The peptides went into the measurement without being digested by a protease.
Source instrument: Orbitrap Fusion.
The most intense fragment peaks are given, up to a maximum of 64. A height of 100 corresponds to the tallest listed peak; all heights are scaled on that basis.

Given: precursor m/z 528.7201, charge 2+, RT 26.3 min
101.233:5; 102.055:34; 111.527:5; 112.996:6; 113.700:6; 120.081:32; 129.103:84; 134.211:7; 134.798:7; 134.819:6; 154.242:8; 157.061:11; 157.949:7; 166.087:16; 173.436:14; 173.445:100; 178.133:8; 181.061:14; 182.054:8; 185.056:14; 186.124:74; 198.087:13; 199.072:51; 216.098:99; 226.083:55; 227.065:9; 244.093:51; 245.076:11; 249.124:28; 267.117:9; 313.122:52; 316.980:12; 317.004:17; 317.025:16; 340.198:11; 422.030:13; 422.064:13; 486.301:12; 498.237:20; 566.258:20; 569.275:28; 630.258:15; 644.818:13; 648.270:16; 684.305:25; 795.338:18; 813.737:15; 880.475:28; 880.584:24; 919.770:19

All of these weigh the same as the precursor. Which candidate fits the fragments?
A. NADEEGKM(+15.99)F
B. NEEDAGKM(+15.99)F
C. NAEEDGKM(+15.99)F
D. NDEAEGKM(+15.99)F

Answer B: NEEDAGKM(+15.99)F. Ion matches (b and y): 3 for A, 6 for B, 3 for C and 3 for D.

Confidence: 99%
Peak annotations:
102.06 → E immonium
120.08 → F immonium
166.09 → y1
216.10 → a2
226.08 → b2-H2O
227.07 → b2-NH3
244.09 → b2
249.12 → y2-CH4SO
313.12 → y2
498.24 → y4
569.28 → y5
684.31 → y6
795.34 → y7-H2O